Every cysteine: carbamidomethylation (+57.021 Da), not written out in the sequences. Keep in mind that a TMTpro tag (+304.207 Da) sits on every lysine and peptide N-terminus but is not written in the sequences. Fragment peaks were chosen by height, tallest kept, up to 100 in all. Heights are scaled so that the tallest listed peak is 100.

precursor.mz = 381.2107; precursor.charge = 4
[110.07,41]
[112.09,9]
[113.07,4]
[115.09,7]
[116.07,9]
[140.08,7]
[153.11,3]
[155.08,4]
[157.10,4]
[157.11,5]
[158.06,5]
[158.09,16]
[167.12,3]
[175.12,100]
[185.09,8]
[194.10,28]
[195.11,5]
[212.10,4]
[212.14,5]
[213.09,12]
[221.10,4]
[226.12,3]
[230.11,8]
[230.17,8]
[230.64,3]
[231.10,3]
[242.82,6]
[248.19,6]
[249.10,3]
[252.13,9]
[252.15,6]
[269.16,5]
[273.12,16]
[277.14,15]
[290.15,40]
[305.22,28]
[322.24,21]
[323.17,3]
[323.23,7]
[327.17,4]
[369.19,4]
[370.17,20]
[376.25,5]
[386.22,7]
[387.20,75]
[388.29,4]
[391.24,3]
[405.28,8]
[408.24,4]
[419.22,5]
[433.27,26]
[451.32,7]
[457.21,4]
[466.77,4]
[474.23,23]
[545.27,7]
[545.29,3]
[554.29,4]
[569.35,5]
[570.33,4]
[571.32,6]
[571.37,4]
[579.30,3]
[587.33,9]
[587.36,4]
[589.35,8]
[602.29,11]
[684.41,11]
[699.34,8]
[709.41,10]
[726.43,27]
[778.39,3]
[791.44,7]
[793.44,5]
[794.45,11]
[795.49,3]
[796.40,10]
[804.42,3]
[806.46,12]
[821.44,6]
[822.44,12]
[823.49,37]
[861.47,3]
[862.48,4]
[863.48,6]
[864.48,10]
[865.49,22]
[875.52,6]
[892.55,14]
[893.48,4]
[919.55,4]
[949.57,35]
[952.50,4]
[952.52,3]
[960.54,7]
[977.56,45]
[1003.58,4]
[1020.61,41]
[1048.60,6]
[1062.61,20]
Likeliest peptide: QHRPPGASPDR 99%
Mods: only the fixed ones
Chemical formula: C58[13C]7H105N21[15N]2O19
Matched intensity: 68%
Organism: Mus musculus
Termini: one end was not made by the enzyme
Assignments: 110.07 imm H | 112.09 imm R-NH3 | 155.08 internal PG | 157.10 internal SP-CO | 157.11 y1-H2O | 158.09 y1-NH3 | 167.12 internal PP-CO | 175.12 y1 | 185.09 internal SP | 194.10 y3(2+) | 195.11 internal PP | 213.09 internal PD | 226.12 internal PGA | 242.82 b3(3+) | 252.13 internal PPG | 273.12 y2-NH3 | 290.15 y2 | 305.22 tag ion | 323.17 internal PPGA | 369.19 y3-H2O | 370.17 y3-NH3 | 387.20 y3 | 405.28 a1 | 408.24 internal RPPG | 433.27 b1 | 457.21 y4-NH3 | 474.23 y4 | 545.27 y5 | 570.33 b2 | 602.29 y6 | 699.34 y7 | 709.41 b3-NH3 | 726.43 b3 | 778.39 y8-H2O | 795.49 a4 | 796.40 y8 | 806.46 b4-NH3 | 823.49 b4 | 949.57 a6 | 952.50 y9 | 960.54 b6-NH3 | 977.56 b6 | 1020.61 a7 | 1048.60 b7

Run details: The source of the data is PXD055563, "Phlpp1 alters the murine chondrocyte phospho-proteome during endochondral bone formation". Sample from Mus musculus. Sample details: material: chondrocytes; extract: total protein (unenriched); fraction: 05. Enzyme: trypsin. Spectrometer: Orbitrap Fusion Lumos.